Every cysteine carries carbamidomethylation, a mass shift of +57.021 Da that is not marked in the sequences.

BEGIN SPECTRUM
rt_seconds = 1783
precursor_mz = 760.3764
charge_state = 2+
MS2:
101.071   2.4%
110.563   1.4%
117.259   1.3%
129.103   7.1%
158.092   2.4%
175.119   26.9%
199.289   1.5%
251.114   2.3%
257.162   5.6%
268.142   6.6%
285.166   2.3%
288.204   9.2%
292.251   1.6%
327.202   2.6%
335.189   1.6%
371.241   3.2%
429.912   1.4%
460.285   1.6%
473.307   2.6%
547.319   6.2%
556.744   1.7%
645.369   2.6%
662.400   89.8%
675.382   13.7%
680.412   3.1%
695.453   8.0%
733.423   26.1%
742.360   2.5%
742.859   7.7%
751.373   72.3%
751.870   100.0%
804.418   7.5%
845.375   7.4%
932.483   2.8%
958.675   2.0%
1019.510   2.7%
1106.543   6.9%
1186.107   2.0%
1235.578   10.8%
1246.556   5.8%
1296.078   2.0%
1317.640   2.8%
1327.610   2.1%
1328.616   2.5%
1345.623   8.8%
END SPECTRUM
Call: QRESSQEQSSVVR (prob. 99%)
Modified residues: none; Theoretical neutral mass: 1518.7386 Da; Precursor error: -0.3 ppm; Matched intensity: 62%; Cleavages seen: 10 of 12; From protein: Kallikrein-6 (KLK6, Q92876); Protein positions: 79-91; Stretches of unproven order: Q1-R2, S10-V11
Peak assignments: 101.071: a1, 158.092: y1-NH3, 175.119: y1, 257.162: y2-NH3, 268.142: b2-NH3, 285.166: b2, 460.285: y4, 547.319: y5, 675.382: y6, 751.373: p-H2O 2+, 751.870: p-NH3 2+, 804.418: y7, 845.375: b7, 932.483: y8, 1019.510: y9, 1106.543: y10, 1235.578: y11, 1246.556: b11, 1317.640: a12, 1327.610: b12-H2O, 1328.616: b12-NH3, 1345.623: b12

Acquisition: Taxon: Homo sapiens. Sample details: material: cell line; strain: PEO1. enzyme=trypsin. The technique used to fragment the peptides was HCD.